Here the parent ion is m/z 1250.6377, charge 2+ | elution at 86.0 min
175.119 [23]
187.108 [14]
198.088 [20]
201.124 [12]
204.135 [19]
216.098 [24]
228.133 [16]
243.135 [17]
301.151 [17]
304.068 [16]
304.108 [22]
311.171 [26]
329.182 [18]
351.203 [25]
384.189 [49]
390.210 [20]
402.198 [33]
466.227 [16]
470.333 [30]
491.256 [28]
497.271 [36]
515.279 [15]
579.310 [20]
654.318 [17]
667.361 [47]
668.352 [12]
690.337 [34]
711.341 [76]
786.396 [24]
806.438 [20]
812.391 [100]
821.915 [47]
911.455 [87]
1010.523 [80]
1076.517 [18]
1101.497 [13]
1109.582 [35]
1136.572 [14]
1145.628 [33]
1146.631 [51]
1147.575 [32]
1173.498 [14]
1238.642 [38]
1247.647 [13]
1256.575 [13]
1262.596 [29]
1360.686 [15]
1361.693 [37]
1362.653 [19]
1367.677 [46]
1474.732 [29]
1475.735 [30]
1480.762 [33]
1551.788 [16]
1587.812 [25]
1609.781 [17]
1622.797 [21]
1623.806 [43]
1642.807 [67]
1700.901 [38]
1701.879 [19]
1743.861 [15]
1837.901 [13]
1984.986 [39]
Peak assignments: 911.455 [y8-H2O], 1700.901 [y15], 1147.575 [y10], 1475.735 [y13 M+1], 1262.596 [y11], 1474.732 [y13], 1587.812 [y14], 786.396 [y7], 175.119 [y1], 1076.517 [y9]
Rank 1: VLNMADGVLLLVDAFE[+14.0157]GPMPQTR
Match confidence: low, 40%

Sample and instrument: Material from Maribacter sp. MAR_2009_72 was analysed. Sample conditions: strain: MAR_2009_72 (DSM 29384); material: cells; medium: HaHa_100V with 0.3 g/L casamino acids; treatment: galactose; dose: 2 g/L; time: harvest at OD600 0.25. Enzymatic digestion was performed using trypsin. Recorded with HCD fragmentation (instrument: Q Exactive HF).